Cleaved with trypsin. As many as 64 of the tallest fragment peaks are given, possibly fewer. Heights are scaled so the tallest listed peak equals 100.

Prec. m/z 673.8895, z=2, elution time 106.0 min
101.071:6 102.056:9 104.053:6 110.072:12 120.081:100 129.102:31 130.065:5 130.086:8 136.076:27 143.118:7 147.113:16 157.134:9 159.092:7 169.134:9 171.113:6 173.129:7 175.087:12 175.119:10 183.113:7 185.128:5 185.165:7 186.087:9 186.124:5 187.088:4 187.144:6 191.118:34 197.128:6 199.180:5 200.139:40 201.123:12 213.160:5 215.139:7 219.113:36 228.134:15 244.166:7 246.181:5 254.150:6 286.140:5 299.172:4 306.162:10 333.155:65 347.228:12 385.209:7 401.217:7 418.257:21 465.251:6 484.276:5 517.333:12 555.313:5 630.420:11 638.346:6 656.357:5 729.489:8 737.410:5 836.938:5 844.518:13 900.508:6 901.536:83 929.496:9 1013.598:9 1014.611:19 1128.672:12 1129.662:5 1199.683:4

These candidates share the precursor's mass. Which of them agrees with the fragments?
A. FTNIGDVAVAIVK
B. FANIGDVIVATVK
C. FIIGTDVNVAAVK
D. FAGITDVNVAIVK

FANIGDVIVATVK, candidate B. Looking at matched b and y ions, we get 3 for A, 14 for B, 3 for C and 5 for D.

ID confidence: near certain, 99%
Peak identities:
147.113,y1 +K
246.181,y2 +V
347.228,y3 +T
517.333,y5 +VA
630.420,y6 +I
729.489,y7 +V
844.518,y8 +D
901.536,y9 +G
1014.611,y10 +I
1128.672,y11 +N
1199.683,y12 +A
219.113,b2 +FA
333.155,b3 +N
929.496,b9
129.102,y1-H2O
130.086,y1-NH3
191.118,a2
143.118,int IG-CO
171.113,int IG
173.129,int TV-CO
183.113,int TV-H2O
185.165,int VI-CO
186.087,int AN
200.139,int NI-CO
201.123,int TV
213.160,int VI
228.134,int NI
286.140,int IGD
299.172,int ANI
385.209,int IGDV
120.081,Imm-F